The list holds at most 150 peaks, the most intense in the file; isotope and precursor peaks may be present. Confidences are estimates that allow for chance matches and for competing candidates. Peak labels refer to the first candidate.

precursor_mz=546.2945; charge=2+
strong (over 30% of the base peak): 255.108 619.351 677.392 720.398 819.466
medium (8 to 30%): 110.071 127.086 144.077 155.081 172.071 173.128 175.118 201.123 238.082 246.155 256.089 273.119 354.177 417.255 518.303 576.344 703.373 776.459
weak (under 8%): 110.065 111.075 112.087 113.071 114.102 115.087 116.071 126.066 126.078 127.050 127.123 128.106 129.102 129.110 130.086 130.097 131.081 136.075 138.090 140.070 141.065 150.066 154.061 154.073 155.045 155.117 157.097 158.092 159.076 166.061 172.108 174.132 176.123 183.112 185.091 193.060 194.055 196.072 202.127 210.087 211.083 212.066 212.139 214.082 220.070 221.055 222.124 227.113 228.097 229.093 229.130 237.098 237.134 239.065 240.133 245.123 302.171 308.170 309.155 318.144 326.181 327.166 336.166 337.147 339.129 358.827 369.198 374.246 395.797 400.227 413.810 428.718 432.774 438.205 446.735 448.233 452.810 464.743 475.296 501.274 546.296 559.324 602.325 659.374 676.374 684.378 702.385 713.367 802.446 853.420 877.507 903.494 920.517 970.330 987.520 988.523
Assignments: 112.087 (immonium R-NH3), 131.081 (int(GT-CO)), 141.065 (int(GT-H2O)), 144.077 (a2+), 154.061 (b2-H2O+), 155.045 (b2-NH3+), 158.092 (y1-NH3+), 159.076 (int(GT)), 172.071 (b2+), 173.128 (int(TV-CO)), 174.132 (int(TV-CO) isotope), 175.118 (y1+), 176.123 (y1+ isotope), 183.112 (int(TV-H2O)), 201.123 (int(TV)), 202.127 (int(TV) isotope), 229.130 (y2-NH3+), 245.123 (a3+), 246.155 (y2+), 255.108 (b3-H2O+), 256.089 (b3-NH3+), 273.119 (b3+), 302.171 (int(TVT)), 354.177 (b4-H2O+), 400.227 (y3-NH3+), 417.255 (y3+), 501.274 (y4-NH3+), 518.303 (y4+), 546.296 (precursor++), 602.325 (y5-NH3+), 619.351 (y5+), 702.385 (y6-H2O+), 703.373 (y6-NH3+), 720.398 (y6+), 802.446 (y7-NH3+), 819.466 (y7+), 903.494 (y8-NH3+), 920.517 (y8+)
Leading candidate: NGTVTTTK[Carbamyl]AR
Probability correct: 0.90
Theoretical neutral mass: 1090.5731 Da
Error: +1.2 ppm
Share of listed intensity explained: 64%
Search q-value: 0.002
From protein: Large ribosomal subunit protein bL17 (rplQ, Q31L31)
Residues: 31-40
Measured neutral mass: 1090.574 Da
Order taken from the database: N1-G2

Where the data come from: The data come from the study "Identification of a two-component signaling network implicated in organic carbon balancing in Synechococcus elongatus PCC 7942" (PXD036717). Organism(s): Synechococcus elongatus PCC 7942 = FACHB-805. The sample: strain: PCC 7942; material: cells; genotype: sucrose export strain (CscB-SPS); extract: streptavidin-enriched biotinylated proteins; comparison: ManS-APEX2 bait versus parent strain without fusion. Proteins were subjected to digestion with trypsin. Instrument: Q Exactive. Peaks come from MaxQuant's processed lists, in which most multiply charged fragments are given as 1+.